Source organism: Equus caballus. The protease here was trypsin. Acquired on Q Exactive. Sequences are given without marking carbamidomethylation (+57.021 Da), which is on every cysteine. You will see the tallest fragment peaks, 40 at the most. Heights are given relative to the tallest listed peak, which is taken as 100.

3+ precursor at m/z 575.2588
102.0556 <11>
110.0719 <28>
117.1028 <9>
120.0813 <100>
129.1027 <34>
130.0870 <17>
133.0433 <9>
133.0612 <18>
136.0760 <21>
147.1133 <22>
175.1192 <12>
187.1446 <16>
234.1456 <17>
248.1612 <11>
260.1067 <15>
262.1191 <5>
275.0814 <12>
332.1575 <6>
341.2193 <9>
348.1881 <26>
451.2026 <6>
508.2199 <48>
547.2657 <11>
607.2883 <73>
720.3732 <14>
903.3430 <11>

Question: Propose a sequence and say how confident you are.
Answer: FNM(+15.99)HGDANTIVCNSK
Est. probability: 0.98
Other contenders: -

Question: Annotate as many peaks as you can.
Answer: 147.1133: y1, 234.1456: y2, 348.1881: y3, 508.2199: y4, 607.2883: y5, 720.3732: y6, 262.1191: b2, 903.3430: b8, 129.1027: y1-H2O, 130.0870: y1-NH3, 260.1067: internal VC, 275.0814: internal CN, 110.0719: immonium H, 120.0813: immonium F, 133.0433: immonium C(cam)